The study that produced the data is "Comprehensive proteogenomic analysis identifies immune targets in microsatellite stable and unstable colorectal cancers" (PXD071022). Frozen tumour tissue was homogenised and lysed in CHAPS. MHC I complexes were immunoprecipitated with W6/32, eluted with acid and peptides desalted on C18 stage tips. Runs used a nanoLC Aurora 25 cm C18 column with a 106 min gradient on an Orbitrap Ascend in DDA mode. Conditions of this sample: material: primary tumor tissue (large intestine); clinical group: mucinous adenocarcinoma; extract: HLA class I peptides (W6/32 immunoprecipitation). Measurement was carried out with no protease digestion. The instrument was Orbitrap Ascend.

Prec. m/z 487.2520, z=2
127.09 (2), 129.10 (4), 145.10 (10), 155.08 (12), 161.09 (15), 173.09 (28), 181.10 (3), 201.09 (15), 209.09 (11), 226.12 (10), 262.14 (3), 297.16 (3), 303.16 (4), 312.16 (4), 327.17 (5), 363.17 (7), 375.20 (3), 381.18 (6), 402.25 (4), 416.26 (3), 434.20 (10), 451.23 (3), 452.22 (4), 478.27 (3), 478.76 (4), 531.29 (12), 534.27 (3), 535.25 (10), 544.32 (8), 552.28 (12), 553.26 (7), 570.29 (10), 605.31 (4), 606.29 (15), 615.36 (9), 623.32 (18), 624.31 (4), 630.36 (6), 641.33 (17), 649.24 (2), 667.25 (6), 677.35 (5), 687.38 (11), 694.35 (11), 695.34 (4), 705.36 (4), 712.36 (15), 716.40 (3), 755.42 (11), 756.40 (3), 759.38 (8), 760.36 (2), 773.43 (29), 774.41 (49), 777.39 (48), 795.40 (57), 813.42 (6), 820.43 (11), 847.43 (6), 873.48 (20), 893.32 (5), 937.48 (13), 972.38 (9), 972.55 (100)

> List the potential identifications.
#1 QPATATAATAA (confidence 99%)

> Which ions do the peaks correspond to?
y2 161.09; b2-17 209.09; b2 226.12; y3 262.14; b3 297.16; b4-17 381.18; b5-18 451.23; b5-17 452.22; b6-18 552.28; b6-17 553.26; b6 570.29; b7-18 623.32; b7 641.33; y8 677.35; b8-18 694.35; b8-17 695.34; b8 712.36; b9-18 795.40; b9 813.42